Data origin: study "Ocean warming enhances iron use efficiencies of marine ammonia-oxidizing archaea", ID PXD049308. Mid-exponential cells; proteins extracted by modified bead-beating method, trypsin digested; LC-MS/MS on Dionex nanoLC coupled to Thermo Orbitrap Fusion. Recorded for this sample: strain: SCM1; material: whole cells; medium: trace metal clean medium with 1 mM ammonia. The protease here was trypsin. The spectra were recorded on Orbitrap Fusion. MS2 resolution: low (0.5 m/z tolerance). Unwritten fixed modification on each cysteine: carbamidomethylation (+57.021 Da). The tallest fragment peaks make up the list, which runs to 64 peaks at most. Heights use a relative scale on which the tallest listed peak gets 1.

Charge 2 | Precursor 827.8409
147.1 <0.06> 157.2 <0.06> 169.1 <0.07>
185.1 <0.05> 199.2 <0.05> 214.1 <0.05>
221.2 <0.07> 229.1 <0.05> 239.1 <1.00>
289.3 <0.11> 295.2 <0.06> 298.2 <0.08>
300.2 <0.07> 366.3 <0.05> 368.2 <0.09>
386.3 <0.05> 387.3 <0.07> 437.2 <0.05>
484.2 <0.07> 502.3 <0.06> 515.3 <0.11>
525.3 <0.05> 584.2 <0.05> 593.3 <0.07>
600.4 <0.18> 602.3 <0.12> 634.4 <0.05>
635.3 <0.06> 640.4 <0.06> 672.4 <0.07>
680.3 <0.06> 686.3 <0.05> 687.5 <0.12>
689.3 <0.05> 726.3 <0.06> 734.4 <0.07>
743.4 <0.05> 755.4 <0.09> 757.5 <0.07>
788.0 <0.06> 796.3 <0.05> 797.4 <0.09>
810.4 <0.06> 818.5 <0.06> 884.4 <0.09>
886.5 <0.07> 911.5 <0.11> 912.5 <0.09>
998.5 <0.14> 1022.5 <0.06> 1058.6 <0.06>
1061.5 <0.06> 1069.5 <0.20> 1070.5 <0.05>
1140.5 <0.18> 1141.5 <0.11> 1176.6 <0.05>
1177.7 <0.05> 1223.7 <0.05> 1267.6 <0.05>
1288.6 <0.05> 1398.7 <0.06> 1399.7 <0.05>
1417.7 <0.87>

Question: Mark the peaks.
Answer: [(147.1, "y1"), (221.2, "b2"), (368.2, "b3"), (515.3, "b4"), (525.3, "y4"), (640.4, "y5"), (743.4, "a7"), (755.4, "y6"), (884.4, "y7"), (998.5, "y8"), (1069.5, "y9"), (1070.5, "y9 M+1"), (1140.5, "y10"), (1141.5, "y10 M+1")]

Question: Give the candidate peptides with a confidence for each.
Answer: GYFM[Oxidation]AANEDDYNTK
How sure: very strong, 99%
Alternatives: n/a

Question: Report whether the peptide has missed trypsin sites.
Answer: No site was missed.